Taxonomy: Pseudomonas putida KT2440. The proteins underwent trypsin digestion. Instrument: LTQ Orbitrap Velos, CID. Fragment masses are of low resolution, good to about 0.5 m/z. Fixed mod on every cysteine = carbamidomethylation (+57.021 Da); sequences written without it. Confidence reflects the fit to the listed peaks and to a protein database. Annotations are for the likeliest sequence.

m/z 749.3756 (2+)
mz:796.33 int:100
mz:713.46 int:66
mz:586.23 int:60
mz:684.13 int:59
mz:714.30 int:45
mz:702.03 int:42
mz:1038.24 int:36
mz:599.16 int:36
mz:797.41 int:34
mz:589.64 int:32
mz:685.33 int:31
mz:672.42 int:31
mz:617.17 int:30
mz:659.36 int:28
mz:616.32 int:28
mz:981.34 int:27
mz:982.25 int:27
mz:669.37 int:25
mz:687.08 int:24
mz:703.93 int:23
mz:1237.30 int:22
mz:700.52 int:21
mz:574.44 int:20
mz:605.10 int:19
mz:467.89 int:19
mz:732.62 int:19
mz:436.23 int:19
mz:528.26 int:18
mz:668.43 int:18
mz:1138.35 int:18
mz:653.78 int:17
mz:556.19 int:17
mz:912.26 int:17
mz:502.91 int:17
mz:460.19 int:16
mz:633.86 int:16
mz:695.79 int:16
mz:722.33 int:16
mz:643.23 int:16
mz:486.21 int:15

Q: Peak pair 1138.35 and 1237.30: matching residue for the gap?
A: A difference of 98.95 is observed; it matches valine (V), residue mass 99.07.

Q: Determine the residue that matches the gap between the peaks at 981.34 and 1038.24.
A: They sit 56.90 apart, and that matches glycine (G) (residue mass 57.02).

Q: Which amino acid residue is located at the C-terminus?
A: K (lysine).

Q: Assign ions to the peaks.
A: 586.23 (y5); 796.33 (y7 +PL); 981.34 (y9 +GQ); 1038.24 (y10 +G); 460.19 (b5); 702.03 (b8 +GGQ); 912.26 (b10 +PL); 1138.35 (b12 +PE); 1237.30 (b13 +V); 556.19 (b7-H2O); 684.13 (b8-H2O); 797.41 (y7 M+1)

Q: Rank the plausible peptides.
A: {"GSDSLGGQPLPEVNK": "near certain"}